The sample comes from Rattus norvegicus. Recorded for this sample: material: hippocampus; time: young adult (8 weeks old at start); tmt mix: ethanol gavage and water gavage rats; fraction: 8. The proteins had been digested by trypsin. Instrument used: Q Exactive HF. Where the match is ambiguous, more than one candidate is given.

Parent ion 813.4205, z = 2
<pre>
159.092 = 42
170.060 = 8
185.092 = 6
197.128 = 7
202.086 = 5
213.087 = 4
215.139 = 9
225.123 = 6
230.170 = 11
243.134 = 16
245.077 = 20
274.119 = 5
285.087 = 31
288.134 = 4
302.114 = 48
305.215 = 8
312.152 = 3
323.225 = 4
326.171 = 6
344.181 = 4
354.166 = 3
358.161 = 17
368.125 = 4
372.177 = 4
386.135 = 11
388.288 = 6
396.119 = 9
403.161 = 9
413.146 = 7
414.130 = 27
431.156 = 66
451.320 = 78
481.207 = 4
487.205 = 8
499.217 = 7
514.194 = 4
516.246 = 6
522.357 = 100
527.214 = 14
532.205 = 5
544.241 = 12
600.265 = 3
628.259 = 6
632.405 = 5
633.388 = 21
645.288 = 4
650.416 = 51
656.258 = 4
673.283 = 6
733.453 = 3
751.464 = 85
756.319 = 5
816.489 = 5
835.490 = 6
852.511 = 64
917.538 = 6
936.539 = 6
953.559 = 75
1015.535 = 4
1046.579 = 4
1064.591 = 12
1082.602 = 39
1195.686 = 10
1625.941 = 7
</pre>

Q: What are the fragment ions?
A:
159.092: imm(W)
215.139: internal EL-CO
225.123: internal EL-H2O
243.134: internal EL
245.077: internal DE
274.119: a2
302.114: b2
305.215: cleaved tag
326.171: internal LET-H2O
344.181: internal LET
354.166: internal ELE-H2O
358.161: internal DEL
372.177: internal ELE
403.161: a3
413.146: b3-H2O
431.156: b3
451.320: y1
487.205: internal DELE
516.246: a4
522.357: y2
544.241: b4
632.405: y3-H2O
633.388: y3-NH3
645.288: a5
650.416: y3
673.283: b5
733.453: y4-H2O
751.464: y4
756.319: b6-H2O
835.490: y5-NH3
852.511: y5
936.539: y6-NH3
953.559: y6
1064.591: y7-H2O
1082.602: y7
1195.686: y8

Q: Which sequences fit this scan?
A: WDELETTTQAK(+304.21)
Match probability: 99%